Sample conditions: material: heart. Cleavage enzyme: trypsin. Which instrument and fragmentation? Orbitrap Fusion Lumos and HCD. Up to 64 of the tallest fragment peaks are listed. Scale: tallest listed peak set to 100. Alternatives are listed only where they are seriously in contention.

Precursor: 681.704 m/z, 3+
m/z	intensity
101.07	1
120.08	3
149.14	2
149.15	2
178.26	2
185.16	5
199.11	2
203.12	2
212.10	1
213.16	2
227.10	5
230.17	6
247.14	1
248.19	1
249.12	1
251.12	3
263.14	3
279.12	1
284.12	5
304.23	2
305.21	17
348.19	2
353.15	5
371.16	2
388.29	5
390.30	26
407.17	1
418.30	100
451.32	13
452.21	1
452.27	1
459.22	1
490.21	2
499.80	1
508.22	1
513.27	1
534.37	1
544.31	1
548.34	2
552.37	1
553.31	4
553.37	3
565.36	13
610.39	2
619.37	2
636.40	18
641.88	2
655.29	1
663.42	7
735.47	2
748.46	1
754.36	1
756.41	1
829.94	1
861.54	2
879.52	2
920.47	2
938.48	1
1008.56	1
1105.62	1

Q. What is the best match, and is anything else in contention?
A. FMQTFVLAPEGSVANK(+304.21)
Chance of being right: 0.99

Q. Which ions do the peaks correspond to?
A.
| m/z | ion |
|---|---|
| 451.32 | y1 |
| 565.36 | y2 |
| 636.40 | y3 |
| 735.47 | y4 |
| 879.52 | y6 |
| 1008.56 | y7 |
| 1105.62 | y8 |
| 553.31 | y8^2 |
| 279.12 | b2 |
| 407.17 | b3 |
| 508.22 | b4 |
| 655.29 | b5 |
| 754.36 | b6 |
| 938.48 | b8 |
| 548.34 | y2-NH3 |
| 619.37 | y3-NH3 |
| 544.31 | y8-H2O^2 |
| 490.21 | b4-H2O |
| 920.47 | b8-H2O |
| 251.12 | a2 |
| 284.12 | int PEG |
| 348.19 | int TFV |
| 371.16 | int PEGS |
| 101.07 | immonium Q |
| 120.08 | immonium F |
| 305.21 | cleaved tag |

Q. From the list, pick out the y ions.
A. y1, y2, y3, y4, y6, y7 and y8.